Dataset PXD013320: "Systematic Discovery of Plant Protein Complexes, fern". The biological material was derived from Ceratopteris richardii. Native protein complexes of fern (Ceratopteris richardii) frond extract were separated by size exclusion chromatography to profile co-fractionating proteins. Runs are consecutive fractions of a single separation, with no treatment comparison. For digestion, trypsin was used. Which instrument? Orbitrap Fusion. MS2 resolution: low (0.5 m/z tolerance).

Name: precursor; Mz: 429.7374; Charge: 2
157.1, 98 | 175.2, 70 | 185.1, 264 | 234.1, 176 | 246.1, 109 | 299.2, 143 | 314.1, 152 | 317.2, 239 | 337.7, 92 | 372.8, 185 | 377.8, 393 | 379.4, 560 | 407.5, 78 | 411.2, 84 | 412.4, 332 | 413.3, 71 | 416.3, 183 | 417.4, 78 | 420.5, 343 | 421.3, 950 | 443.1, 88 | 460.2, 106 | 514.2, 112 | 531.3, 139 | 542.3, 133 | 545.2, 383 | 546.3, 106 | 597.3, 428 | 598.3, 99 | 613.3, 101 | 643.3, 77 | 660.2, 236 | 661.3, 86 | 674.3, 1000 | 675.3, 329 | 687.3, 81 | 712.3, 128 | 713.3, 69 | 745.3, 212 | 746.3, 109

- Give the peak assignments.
  175.2 = y1 | 246.1 = y2 | 317.2 = y3 | 416.3 = y4 | 545.2 = y5 | 674.3 = y6 | 337.7 = y6^2 | 745.3 = y7 | 185.1 = b2 | 314.1 = b3 | 443.1 = b4 | 542.3 = b5 | 613.3 = b6 | 299.2 = y3-H2O | 514.2 = a5 | 157.1 = a2 or y1-H2O | 420.5 = precursor-H2O^2 | 546.3 = y5 isotope | 675.3 = y6 isotope | 746.3 = y7 isotope

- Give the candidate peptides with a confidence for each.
  IAEEVAAR
ID confidence: almost certain

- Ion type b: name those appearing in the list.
  b2, b3, b4, b5 and b6.